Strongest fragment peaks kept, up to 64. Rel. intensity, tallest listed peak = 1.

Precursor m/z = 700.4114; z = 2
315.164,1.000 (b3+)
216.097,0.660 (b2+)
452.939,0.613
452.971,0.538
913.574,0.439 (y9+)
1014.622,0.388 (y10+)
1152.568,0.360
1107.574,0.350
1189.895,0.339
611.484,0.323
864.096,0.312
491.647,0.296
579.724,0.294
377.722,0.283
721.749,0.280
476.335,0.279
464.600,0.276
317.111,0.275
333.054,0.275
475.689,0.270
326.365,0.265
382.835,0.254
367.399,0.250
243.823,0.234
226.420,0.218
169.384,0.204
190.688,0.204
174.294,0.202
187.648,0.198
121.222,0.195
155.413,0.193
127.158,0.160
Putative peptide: TNVATVLLEAGLAK, probability 90%
Elemental formula: C62H110N16O20 | Monoisotopic mass: 1398.8082 Da | Precursor error: +0.0 ppm | Share of listed intensity explained: 24%

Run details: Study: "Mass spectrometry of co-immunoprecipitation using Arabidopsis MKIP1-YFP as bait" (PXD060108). Source organism: Arabidopsis thaliana. Sample details: strain: Col-0; extract: anti-YFP co-immunoprecipitate. Proteins were cut into peptides with trypsin. The experiment used Q Exactive as its mass spectrometer. The peak lists were processed by MaxQuant, which moves fragments of known charge to their 1+ m/z.